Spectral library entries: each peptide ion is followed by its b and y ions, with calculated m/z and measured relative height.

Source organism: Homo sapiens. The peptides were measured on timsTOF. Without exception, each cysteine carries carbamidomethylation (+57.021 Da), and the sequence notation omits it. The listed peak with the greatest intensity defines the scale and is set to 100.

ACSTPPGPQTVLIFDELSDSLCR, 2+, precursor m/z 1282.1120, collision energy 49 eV
BEGIN PEAKS
448.234   75% = y3
535.266   100% = y4
1096.509   30% = b11
1209.593   76% = b12
1469.746   75% = b14
END PEAKS

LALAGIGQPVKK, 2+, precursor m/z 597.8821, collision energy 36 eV
BEGIN PEAKS
275.208   38% = y2
298.213   12% = b3
369.250   26% = b4
374.276   30% = y3
426.271   43% = b5
471.329   100% = y4
599.388   18% = y5
656.409   61% = y6
724.435   16% = b8
769.493   27% = y7
821.488   15% = b9
826.515   74% = y8
897.552   63% = y9
1010.636   38% = y10
1081.673   13% = y11
END PEAKS

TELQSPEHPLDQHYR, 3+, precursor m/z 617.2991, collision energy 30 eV
BEGIN PEAKS
231.098   52% = b2
344.182   81% = b3
416.209   67% = y6^2
464.735   87% = y7^2
603.300   84% = y4
646.313   100% = y10^2
689.829   50% = y11^2
718.327   34% = y5
753.858   66% = y12^2
810.400   54% = y13^2
928.464   57% = y7
1065.522   48% = y8
END PEAKS

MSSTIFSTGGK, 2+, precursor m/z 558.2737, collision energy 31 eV
BEGIN PEAKS
204.134   18% = y2
219.080   13% = b2
261.156   19% = y3
306.112   16% = b3
362.203   36% = y4
407.159   22% = b4
449.235   29% = y5
596.304   97% = y6
667.312   21% = b6
709.388   38% = y7
810.436   37% = y8
855.392   5% = b8
897.468   100% = y9
984.500   11% = y10
END PEAKS

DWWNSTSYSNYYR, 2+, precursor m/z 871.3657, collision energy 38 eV
BEGIN PEAKS
302.114   100% = b2
488.193   30% = b3
615.289   70% = y4
689.268   42% = b5
702.321   39% = y5
790.315   47% = b6
865.384   45% = y6
877.348   39% = b7
952.416   39% = y7
1040.411   36% = b8
1053.464   46% = y8
1140.496   33% = y9
1254.539   22% = y10
1440.618   17% = y11
END PEAKS

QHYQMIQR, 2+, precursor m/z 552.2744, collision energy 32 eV
BEGIN PEAKS
266.125   11% = b2
303.178   23% = y2
416.262   26% = y3
429.188   28% = b3
547.302   21% = y4
675.361   100% = y5
688.287   14% = b5
838.424   51% = y6
929.430   12% = b7
975.483   7% = y7
END PEAKS

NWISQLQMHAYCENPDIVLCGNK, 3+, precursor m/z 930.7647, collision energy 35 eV
BEGIN PEAKS
261.156   25% = y2
301.130   64% = b2
318.177   28% = y3
414.214   67% = b3
478.208   30% = y4
501.246   27% = b4
508.266   98% = y9^2
565.287   28% = y10^2
591.292   27% = y5
605.295   32% = b10^2
629.304   32% = b5
686.827   23% = b11^2
690.360   48% = y6
709.824   23% = y12^2
742.388   28% = b6
766.842   21% = b12^2
791.355   30% = y13^2
803.444   73% = y7
831.364   36% = b13^2
870.447   27% = b7
888.385   64% = b14^2
895.403   48% = y15^2
918.471   17% = y8
936.911   18% = b15^2
960.924   55% = y16^2
994.425   53% = b16^2
1015.524   100% = y9
1024.953   20% = y17^2
1050.967   30% = b17^2
1081.495   38% = y18^2
1100.501   21% = b18^2
1129.567   10% = y10
1138.546   31% = b9
1145.524   27% = y19^2
1157.043   29% = b19^2
1189.040   94% = y20^2
1209.583   25% = b10
1237.058   14% = b20^2
1245.582   48% = y21^2
1258.610   11% = y11
1265.569   21% = b21^2
1322.591   19% = b22^2
1372.647   16% = b11
1418.640   27% = y12
END PEAKS